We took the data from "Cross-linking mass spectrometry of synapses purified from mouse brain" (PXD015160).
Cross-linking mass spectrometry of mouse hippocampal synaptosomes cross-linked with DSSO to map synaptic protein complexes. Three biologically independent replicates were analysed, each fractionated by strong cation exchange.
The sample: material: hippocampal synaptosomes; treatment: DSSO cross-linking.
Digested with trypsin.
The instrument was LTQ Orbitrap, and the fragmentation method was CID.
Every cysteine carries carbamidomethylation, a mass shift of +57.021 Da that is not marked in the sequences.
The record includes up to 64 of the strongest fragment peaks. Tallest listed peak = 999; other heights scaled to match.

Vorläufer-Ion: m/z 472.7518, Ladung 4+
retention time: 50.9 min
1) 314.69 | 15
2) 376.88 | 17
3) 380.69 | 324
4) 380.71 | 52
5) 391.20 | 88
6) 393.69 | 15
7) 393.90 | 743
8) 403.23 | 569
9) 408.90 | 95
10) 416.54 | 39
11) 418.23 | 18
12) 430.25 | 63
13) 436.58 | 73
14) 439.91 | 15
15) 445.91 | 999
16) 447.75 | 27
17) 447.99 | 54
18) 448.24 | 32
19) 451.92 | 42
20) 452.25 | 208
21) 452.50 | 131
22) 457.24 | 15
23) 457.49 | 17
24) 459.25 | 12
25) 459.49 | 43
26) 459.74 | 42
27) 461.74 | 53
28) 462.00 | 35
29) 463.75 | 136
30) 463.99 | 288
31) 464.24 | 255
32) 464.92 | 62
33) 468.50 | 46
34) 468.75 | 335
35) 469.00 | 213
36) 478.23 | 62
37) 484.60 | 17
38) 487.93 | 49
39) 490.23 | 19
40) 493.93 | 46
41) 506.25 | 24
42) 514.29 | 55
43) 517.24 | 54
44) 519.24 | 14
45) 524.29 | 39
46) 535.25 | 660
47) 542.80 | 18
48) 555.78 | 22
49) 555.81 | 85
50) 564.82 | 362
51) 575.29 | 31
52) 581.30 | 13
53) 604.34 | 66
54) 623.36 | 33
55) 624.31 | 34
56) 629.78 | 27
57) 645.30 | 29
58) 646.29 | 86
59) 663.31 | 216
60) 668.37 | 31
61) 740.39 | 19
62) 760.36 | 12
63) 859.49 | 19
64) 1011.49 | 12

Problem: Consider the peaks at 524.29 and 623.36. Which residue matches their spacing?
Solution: The residue mass of valine (V) is 99.07, which matches the gap of 99.07.

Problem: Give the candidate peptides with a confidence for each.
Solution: RGPGVGVHVPATPQGSPM(ox)K
ID confidence: 0.99

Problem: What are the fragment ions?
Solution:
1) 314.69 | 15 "unassigned"
2) 376.88 | 17 "b12+++"
3) 380.69 | 324 "y7++"
4) 380.71 | 52 "b8++"
5) 391.20 | 88 "y3+"
6) 393.69 | 15 "unassigned"
7) 393.90 | 743 "unassigned"
8) 403.23 | 569 "unassigned"
9) 408.90 | 95 "unassigned"
10) 416.54 | 39 "unassigned"
11) 418.23 | 18 "unassigned"
12) 430.25 | 63 "b9++"
13) 436.58 | 73 "unassigned"
14) 439.91 | 15 "unassigned"
15) 445.91 | 999 "unassigned"
16) 447.75 | 27 "unassigned"
17) 447.99 | 54 "unassigned"
18) 448.24 | 32 "unassigned"
19) 451.92 | 42 "b14+++"
20) 452.25 | 208 "unassigned"
21) 452.50 | 131 "unassigned"
22) 457.24 | 15 "unassigned"
23) 457.49 | 17 "unassigned"
24) 459.25 | 12 "unassigned"
25) 459.49 | 43 "unassigned"
26) 459.74 | 42 "unassigned"
27) 461.74 | 53 "unassigned"
28) 462.00 | 35 "unassigned"
29) 463.75 | 136 "unassigned"
30) 463.99 | 288 "unassigned"
31) 464.24 | 255 "unassigned"
32) 464.92 | 62 "unassigned"
33) 468.50 | 46 "parent-NH3++++"
34) 468.75 | 335 "unassigned"
35) 469.00 | 213 "unassigned"
36) 478.23 | 62 "y4+"
37) 484.60 | 17 "unassigned"
38) 487.93 | 49 "unassigned"
39) 490.23 | 19 "unassigned"
40) 493.93 | 46 "unassigned"
41) 506.25 | 24 "y10-H2O++"
42) 514.29 | 55 "b11++"
43) 517.24 | 54 "y5-H2O+"
44) 519.24 | 14 "unassigned"
45) 524.29 | 39 "b6+"
46) 535.25 | 660 "y5+"
47) 542.80 | 18 "unassigned"
48) 555.78 | 22 "y11-H2O++"
49) 555.81 | 85 "b12-H2O++"
50) 564.82 | 362 "b12++"
51) 575.29 | 31 "unassigned"
52) 581.30 | 13 "b18+++"
53) 604.34 | 66 "b13-H2O++"
54) 623.36 | 33 "b7+"
55) 624.31 | 34 "y12-H2O++"
56) 629.78 | 27 "unassigned"
57) 645.30 | 29 "y6-H2O+"
58) 646.29 | 86 "y6-NH3+"
59) 663.31 | 216 "y6+"
60) 668.37 | 31 "b14-H2O++"
61) 740.39 | 19 "b16-H2O++"
62) 760.36 | 12 "y7+"
63) 859.49 | 19 "b9+"
64) 1011.49 | 12 "y10-H2O+"

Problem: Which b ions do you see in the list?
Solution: b6, b7, b8, b9, b11, b12, b14 and b18.